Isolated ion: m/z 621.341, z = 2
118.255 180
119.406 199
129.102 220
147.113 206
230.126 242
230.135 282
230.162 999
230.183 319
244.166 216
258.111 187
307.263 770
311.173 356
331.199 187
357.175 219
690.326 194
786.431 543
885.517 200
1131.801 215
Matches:
- EGAVVVEQVSPK: 99%
Mods: none
Molecular formula: C54H92N14O19
Bond coverage: 6 of 11
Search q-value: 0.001
Species: Ixodes ricinus
Measured neutral mass: 1240.667 Da
Order taken from the database: E1-A3, V6-V9
Fragment assignments: 147.113 [y1], 244.166 [y2], 331.199 [y3], 786.431 [y7], 885.517 [y8], 258.111 [b3], 357.175 [b4], 129.102 [y1-H2O]

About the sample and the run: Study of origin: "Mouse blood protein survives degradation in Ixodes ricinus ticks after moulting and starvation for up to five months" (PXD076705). Taxon: Ixodes ricinus. Experimental condition: material: whole tick protein extract (pooled ticks). Digestion enzyme: trypsin. The instrument in this experiment was Q Exactive HF; ions were fragmented by HCD.